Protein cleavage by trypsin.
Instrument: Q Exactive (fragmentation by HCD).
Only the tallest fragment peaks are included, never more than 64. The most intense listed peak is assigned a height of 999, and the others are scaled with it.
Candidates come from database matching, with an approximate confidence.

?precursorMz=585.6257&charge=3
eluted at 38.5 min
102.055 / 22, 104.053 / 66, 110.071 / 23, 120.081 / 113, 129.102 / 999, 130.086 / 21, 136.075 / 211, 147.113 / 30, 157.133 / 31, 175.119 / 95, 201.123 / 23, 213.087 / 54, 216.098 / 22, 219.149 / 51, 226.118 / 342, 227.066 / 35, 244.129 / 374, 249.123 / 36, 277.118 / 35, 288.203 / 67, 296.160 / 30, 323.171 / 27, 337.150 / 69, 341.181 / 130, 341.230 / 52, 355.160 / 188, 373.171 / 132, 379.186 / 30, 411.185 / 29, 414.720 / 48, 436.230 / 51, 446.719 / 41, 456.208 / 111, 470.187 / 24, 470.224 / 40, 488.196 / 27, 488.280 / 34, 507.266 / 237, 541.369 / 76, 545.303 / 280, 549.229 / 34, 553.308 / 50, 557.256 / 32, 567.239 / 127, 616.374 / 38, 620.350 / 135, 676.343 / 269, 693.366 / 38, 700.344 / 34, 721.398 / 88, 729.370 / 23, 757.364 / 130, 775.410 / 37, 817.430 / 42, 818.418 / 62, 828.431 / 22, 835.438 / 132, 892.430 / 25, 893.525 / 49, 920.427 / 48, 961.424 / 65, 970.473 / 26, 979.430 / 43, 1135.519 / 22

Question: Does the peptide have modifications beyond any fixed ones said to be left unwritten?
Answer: Yes, report oxidation on M6.

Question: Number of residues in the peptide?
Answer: 15 residues long.

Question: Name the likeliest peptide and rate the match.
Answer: ALRPDM(+15.99)GYNTLANFR (99%)

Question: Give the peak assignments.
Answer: Imm-M 104.05 | Imm-F 120.08 | Imm-Y 136.08 | a2 157.13 | y1 175.12 | b3 341.23 | b7++ 379.19 | y3 436.23 | y4 507.27 | b5 553.31 | y5 620.35 | b7-CH4SO 693.37 | b6 700.34 | y6 721.40 | a7 729.37 | b7 757.36 | y7-H2O 817.43 | y7-NH3 818.42 | y7 835.44 | a8 892.43 | b8 920.43 | b9-CH4SO 970.47 | b10 1135.52

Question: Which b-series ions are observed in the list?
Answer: b3, b5, b6, b7, b8 and b10.

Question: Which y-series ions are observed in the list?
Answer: y1, y3, y4, y5, y6 and y7.

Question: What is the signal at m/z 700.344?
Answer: The signal at m/z 700.344 is annotated b6: the first 6 residues (ALRPDM), charge 1+.

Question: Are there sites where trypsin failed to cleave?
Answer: Zero missed sites.